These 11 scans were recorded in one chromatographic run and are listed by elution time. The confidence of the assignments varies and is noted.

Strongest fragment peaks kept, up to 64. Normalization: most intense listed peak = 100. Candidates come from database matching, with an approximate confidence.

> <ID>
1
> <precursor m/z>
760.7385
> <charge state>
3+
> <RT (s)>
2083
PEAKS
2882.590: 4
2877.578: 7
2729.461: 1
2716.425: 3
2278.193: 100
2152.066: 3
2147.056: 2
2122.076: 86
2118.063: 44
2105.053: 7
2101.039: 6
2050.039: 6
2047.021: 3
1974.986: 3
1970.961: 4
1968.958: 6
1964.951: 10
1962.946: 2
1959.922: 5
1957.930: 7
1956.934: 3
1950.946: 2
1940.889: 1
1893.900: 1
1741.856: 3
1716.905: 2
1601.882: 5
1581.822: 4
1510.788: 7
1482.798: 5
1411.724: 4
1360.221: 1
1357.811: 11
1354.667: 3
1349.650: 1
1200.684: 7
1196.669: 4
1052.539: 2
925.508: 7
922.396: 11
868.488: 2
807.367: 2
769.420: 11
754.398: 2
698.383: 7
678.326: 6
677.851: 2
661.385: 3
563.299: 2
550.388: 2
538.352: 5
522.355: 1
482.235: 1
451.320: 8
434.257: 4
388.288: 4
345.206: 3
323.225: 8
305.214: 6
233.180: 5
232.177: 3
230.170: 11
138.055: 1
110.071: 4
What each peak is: 769.420 = y4; 1357.811 = y7; 922.396 = b5; 451.320 = y1; 1510.788 = b8; 925.508 = y6; 698.383 = y3; 305.214 = tag ion; 678.326 = b3; 1482.798 = a8; 538.352 = y2; 1601.882 = y9; 1581.822 = b9; 434.257 = b1; 1411.724 = b7; 1741.856 = b10; 868.488 = y5; 677.851 = b6++; 563.299 = b2; 754.398 = precursor-H2O+++; 1716.905 = y10; 807.367 = b4
Sequence: [TMTpro]-EEDEDK[TMTpro]GVAC[Carbamidomethyl]SK[TMTpro] picked at isotope +1 [99%]

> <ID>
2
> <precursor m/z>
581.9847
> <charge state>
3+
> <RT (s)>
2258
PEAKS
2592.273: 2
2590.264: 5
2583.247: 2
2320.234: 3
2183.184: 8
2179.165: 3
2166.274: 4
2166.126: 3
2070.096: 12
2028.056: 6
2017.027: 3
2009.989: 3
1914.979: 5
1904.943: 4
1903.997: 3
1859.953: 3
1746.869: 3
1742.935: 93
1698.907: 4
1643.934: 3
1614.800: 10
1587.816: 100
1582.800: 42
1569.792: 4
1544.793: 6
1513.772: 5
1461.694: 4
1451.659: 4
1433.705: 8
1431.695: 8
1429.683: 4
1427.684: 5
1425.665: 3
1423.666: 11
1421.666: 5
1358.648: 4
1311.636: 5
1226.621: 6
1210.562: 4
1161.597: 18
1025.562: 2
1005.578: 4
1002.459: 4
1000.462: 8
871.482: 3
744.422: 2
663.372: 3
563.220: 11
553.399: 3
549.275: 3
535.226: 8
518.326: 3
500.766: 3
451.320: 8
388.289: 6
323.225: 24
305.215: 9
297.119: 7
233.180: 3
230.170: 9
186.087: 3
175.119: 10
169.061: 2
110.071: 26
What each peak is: none made
Sequence: no confident match

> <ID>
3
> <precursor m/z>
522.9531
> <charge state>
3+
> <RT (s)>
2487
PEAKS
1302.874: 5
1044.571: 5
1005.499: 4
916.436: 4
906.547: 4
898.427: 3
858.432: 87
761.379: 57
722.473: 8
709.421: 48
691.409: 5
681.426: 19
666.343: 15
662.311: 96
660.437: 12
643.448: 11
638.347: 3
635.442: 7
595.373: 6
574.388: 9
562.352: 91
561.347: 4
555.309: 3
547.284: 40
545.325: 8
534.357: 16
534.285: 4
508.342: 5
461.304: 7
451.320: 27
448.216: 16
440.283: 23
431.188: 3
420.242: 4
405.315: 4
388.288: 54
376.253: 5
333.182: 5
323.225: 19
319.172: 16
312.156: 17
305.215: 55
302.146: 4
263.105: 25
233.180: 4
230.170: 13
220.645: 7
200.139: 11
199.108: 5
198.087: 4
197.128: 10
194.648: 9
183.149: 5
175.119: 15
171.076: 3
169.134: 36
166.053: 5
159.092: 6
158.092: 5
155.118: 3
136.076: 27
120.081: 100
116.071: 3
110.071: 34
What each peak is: 120.081 = imm(F); 662.311 = y6; 562.352 = b2; 858.432 = y8; 761.379 = y7; 305.215 = tag ion; 709.421 = b3; 547.284 = y5; 169.134 = internal-PV-CO; 681.426 = a3; 312.156 = internal-PVD; 534.357 = a2; 319.172 = y3; 448.216 = y4; 175.119 = y1; 197.128 = internal-PV; 545.325 = b2-NH3; 158.092 = y1-NH3; 691.409 = b3-H2O; 302.146 = y3-NH3; 1005.499 = y9; 405.315 = a1; 431.188 = y4-NH3
Sequence: K[TMTpro]EFPVDVEGSR [90%]; or [TMTpro]-KEFPVDVEGSR [5%]

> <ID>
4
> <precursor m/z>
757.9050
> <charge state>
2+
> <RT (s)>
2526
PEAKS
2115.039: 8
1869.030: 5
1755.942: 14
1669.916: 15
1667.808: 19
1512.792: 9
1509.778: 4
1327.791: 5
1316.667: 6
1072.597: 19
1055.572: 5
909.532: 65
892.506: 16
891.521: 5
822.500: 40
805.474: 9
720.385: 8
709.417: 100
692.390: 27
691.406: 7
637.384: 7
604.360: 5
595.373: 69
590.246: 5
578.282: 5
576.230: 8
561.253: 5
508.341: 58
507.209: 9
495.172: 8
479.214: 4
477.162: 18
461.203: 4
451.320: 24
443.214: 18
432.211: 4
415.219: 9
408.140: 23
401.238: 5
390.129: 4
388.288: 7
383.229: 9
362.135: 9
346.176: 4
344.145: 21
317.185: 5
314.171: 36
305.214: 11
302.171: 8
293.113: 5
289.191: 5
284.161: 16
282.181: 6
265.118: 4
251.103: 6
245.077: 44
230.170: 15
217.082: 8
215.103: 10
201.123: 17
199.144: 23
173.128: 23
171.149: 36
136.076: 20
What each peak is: 709.417 = y4; 595.373 = y3; 909.532 = y6; 508.341 = y2; 245.077 = internal-DE; 822.500 = y5; 314.171 = b3; 171.149 = a2; 692.390 = y4-NH3; 451.320 = y1; 173.128 = internal-SL-CO; 408.140 = internal-DEY; 199.144 = b2; 344.145 = internal-VDE; 136.076 = imm(Y); 1072.597 = y7; 443.214 = b4; 201.123 = internal-SL; 892.506 = y6-NH3; 305.214 = tag ion; 215.103 = internal-VD; 507.209 = internal-VDEY; 805.474 = y5-NH3; 415.219 = a4; 217.082 = internal-DE-CO; 495.172 = internal-DEYS; 691.406 = y4-H2O; 1316.667 = y9; 251.103 = internal-YS; 891.521 = y6-H2O; 293.113 = internal-EY; 1055.572 = y7-NH3; 265.118 = internal-EY-CO; 390.129 = internal-DEY-H2O
Sequence: VVDEYSLNSGK[TMTpro] [99%]

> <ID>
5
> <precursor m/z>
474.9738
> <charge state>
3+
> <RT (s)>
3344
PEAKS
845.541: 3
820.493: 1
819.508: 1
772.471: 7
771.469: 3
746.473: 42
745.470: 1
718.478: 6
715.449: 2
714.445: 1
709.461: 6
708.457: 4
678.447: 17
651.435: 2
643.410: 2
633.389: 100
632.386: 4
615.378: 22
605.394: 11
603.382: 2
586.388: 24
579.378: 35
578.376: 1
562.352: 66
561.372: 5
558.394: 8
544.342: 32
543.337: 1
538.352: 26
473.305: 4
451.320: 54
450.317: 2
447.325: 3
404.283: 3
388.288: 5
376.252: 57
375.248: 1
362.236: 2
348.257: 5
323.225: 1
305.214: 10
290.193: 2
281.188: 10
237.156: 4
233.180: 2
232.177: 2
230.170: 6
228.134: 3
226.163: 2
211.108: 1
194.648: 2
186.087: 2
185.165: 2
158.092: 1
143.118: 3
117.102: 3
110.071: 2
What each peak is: 376.252 = b1; 451.320 = y1; 538.352 = y2; 586.388 = b3; 305.214 = tag ion; 558.394 = a3; 772.471 = b5 iso1; 709.461 = y4 iso1; 348.257 = a1; 708.457 = y4; 473.305 = b2; 771.469 = b5; 651.435 = y3; 226.163 = y1++; 715.449 = b4 iso1; 714.445 = b4
Sequence: [TMTpro]-APIQGLSK[TMTpro] picked at isotope +1 [99%]

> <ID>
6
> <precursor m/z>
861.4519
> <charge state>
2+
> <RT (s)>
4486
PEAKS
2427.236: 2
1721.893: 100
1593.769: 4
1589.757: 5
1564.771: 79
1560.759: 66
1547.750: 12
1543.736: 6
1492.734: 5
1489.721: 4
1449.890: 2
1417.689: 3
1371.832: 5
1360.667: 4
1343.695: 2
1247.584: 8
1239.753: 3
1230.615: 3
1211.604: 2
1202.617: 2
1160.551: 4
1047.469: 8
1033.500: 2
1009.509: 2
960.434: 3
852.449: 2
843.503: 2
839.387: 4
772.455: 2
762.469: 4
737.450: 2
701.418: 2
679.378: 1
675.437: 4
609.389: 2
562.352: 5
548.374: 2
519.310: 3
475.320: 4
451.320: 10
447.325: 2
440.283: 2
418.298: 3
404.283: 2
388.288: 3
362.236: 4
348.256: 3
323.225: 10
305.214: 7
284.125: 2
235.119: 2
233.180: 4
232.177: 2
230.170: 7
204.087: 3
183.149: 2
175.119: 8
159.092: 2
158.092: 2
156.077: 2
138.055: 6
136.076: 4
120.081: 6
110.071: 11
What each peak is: 1721.893 = precursor; 1047.469 = y10; 1247.584 = y12; 175.119 = y1; 305.214 = tag ion; 120.081 = imm(F); 562.352 = b3; 675.437 = b4; 362.236 = b1; 475.320 = b2; 1160.551 = y11; 1360.667 = y13; 762.469 = b5; 960.434 = y9; 1230.615 = b10; 852.449 = precursor-H2O++; 447.325 = a2; 1202.617 = a10; 158.092 = y1-NH3; 1343.695 = b11
Sequence: [TMTpro]-GLSISGN[Ammonia-loss]GPC[Carbamidomethyl]LGFR [35%]

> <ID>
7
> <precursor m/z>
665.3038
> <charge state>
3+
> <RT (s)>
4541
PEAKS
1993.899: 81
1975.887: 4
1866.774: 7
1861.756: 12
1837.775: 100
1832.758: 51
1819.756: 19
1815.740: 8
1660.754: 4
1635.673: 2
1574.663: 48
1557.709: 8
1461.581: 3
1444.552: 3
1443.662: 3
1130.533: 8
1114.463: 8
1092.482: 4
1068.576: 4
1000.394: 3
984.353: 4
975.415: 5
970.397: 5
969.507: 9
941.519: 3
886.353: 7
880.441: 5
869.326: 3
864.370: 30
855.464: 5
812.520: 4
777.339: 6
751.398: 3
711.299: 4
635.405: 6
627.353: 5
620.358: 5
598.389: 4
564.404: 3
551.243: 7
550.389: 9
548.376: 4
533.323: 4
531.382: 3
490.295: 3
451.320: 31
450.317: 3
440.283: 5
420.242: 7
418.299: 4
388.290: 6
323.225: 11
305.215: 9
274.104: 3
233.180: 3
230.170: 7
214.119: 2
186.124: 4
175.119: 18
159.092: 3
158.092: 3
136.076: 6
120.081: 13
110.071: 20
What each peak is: 1993.899 = precursor; 1574.663 = y13; 864.370 = y7; 175.119 = y1; 305.215 = tag ion; 1130.533 = b7; 1557.709 = b11; 420.242 = b1; 551.243 = y4; 777.339 = y6; 620.358 = b3; 533.323 = b2; 1092.482 = y9; 751.398 = b4; 1443.662 = b10; 1444.552 = y12-NH3; 1461.581 = y12; 158.092 = y1-NH3
Sequence: [TMTpro]-DISMEIDSPENMMR with a sodium ion in place of a proton (+21.982 Da) (unlocalised) [90%]

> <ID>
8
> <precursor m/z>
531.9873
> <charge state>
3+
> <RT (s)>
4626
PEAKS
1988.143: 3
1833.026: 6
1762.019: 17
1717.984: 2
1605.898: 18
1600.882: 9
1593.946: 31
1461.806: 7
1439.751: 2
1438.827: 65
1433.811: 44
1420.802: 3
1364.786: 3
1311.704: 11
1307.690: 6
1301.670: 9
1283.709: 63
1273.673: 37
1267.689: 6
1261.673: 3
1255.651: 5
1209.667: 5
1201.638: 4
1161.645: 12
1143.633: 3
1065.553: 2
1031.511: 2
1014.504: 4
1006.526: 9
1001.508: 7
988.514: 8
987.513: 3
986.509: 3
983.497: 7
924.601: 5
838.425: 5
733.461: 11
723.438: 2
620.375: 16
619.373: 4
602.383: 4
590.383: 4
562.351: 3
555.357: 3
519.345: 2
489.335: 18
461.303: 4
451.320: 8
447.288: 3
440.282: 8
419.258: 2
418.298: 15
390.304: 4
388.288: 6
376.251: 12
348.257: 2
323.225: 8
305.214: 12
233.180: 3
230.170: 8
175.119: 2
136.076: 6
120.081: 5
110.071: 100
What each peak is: none made
Sequence: not identified

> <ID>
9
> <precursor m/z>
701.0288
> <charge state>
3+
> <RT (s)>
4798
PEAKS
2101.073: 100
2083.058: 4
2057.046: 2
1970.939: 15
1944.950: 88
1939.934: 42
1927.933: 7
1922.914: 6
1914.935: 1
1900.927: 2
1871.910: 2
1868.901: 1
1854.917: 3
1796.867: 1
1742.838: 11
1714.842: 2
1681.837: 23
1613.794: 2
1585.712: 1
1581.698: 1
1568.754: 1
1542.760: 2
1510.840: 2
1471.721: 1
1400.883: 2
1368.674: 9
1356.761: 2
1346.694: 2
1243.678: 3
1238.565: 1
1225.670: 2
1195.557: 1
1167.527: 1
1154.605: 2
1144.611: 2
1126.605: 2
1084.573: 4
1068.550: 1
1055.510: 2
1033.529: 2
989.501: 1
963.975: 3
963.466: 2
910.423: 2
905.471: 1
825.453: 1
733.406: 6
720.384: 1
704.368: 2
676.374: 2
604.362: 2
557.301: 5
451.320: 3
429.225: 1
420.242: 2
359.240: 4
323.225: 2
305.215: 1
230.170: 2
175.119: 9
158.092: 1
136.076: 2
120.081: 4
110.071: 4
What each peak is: 2101.073 = precursor; 1681.837 = y16; 1742.838 = b14; 1368.674 = y13; 175.119 = y1; 733.406 = b4; 359.240 = y3; 1613.794 = b13; 1033.529 = y10; 420.242 = b1; 1714.842 = a14; 604.362 = b3; 1542.760 = b12; 1238.565 = y12-NH3; 1568.754 = y15; 305.215 = tag ion; 1471.721 = b11; 905.471 = y9; 1068.550 = b7; 158.092 = y1-NH3; 1167.527 = y11-NH3
Sequence: [TMTpro]-DLAELAEQSSTAAELAR, carrying a sodium ion in place of a proton (+21.982 Da) at an undetermined site [90%]

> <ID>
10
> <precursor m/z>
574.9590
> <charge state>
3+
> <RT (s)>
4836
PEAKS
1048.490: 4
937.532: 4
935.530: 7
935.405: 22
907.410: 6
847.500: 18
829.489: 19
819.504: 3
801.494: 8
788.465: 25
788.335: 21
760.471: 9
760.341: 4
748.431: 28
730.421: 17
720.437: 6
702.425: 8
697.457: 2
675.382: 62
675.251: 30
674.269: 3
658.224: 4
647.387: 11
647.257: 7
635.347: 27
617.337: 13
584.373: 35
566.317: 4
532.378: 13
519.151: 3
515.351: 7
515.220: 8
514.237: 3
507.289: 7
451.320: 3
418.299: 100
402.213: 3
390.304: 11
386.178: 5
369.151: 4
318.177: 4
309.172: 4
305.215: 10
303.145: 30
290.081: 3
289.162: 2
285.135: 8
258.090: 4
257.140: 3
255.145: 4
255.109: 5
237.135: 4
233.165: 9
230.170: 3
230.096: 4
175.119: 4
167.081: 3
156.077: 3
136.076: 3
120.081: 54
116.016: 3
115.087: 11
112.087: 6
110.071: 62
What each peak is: 418.299 = b1; 675.382 = b3; 120.081 = imm(F); 675.251 = y5; 788.465 = b4; 935.405 = y7; 788.335 = y6; 390.304 = a1; 647.387 = a3; 305.215 = tag ion; 760.471 = a4; 515.220 = y4; 515.351 = b2; 935.530 = b5; 112.087 = imm(R-NH3); 255.109 = y2-NH3; 386.178 = y3; 369.151 = y3-NH3; 230.096 = internal-PC[Carbamidomethyl]-CO; 1048.490 = y8; 258.090 = internal-PC[Carbamidomethyl]; 175.119 = y1; 658.224 = y5-NH3; 290.081 = internal-C[Carbamidomethyl]E
Sequence: [TMTpro]-LPC[Carbamidomethyl]IFIC[Carbamidomethyl]ENN[Ammonia-loss]R [45%]; or [TMTpro]-LPC[Carbamidomethyl]IFIC[Carbamidomethyl]EN[Ammonia-loss]NR [30%]

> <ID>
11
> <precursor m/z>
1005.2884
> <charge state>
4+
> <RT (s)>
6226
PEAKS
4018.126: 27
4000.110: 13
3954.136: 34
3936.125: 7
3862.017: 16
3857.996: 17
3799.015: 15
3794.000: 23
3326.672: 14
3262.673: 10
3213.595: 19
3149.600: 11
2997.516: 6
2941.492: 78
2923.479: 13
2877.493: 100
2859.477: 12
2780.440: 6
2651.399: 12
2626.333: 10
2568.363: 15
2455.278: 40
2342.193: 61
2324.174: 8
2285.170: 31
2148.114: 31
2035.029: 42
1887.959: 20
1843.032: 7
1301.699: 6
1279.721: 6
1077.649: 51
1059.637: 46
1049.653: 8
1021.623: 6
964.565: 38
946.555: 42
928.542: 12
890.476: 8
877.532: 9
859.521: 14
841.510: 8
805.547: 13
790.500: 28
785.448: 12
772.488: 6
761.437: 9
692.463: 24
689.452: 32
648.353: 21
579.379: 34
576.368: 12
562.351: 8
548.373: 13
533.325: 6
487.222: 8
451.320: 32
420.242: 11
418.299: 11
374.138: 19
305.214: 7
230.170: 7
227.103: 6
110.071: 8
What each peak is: 2877.493 = y23-CH4SO; 2941.492 = y23; 2342.193 = y18; 1077.649 = b8; 1059.637 = b8-H2O; 2035.029 = y15; 946.555 = b7-H2O; 2455.278 = y19; 964.565 = b7; 579.379 = y2; 689.452 = b4; 451.320 = y1; 2148.114 = y16; 2285.170 = y17; 790.500 = b5; 4018.126 = precursor; 692.463 = y3; 1887.959 = y14; 374.138 = internal-PEM[Oxidation]; 3213.595 = b27; 2568.363 = y20; 3326.672 = b28; 859.521 = b6-H2O; 548.373 = a3; 805.547 = y4; 2923.479 = y23-H2O; 576.368 = b3; 2651.399 = y21-CH4SO; 418.299 = b1; 3149.600 = b27-CH4SO; 2626.333 = b21; 3262.673 = b28-CH4SO; 877.532 = b6; 110.071 = imm(H); 2324.174 = y18-H2O; 1049.653 = a8; 487.222 = internal-IPEM[Oxidation]; 562.351 = y2-NH3; 305.214 = tag ion; 2780.440 = y22-CH4SO; 227.103 = internal-PE; 772.488 = b5-H2O; 1021.623 = y6; 2997.516 = b25; 1279.721 = y9
Sequence: [TMTpro]-LTGLTSSIPEM[Oxidation]ILGHLFSQEELSGNSELIQK[TMTpro] with a sodium ion in place of a proton (+21.982 Da) (unlocalised) [80%]; or [TMTpro]-LTGLTSSIP[Oxidation]EMILGHLFSQEELSGNSELIQK[TMTpro] with a sodium ion in place of a proton (+21.982 Da); the site is not settled [5%]

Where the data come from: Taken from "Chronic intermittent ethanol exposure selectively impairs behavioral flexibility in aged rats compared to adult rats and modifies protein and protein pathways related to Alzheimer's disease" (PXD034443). In terms of species, the sample is from Rattus norvegicus. Conditions of this sample: material: hippocampus; time: young adult (8 weeks old at start); tmt mix: ethanol gavage and water gavage rats; fraction: 14. The protein sample was treated with trypsin for digestion. Measurements were performed with Q Exactive HF as the instrument.